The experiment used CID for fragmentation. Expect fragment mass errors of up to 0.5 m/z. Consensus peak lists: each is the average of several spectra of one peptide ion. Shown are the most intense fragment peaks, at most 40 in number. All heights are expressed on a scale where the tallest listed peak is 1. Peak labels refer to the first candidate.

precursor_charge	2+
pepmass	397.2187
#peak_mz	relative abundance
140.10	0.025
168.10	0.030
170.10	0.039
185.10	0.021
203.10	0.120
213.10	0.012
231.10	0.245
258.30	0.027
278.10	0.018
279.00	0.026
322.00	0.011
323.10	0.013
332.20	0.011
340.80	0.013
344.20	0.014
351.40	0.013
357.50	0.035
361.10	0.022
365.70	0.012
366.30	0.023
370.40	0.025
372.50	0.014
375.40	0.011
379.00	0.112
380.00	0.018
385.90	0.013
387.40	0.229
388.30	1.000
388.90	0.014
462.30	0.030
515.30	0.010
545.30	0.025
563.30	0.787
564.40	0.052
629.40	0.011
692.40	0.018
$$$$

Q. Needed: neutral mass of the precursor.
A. 792.423 Da, from (m/z − 1.00728) × 2.

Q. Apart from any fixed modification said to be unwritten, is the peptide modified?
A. Nope.

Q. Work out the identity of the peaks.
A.
* 361.10 = y3 +TLK
* 462.30 = y4 +T
* 563.30 = y5 +T
* 231.10 = b2 +TE
* 545.30 = y5-H2O
* 203.10 = a2
* 388.30 = prec-H2O(2+)
* 564.40 = y5 M+1

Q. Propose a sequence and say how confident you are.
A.
  TETTTLK, secure

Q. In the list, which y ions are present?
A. y3, y4 and y5.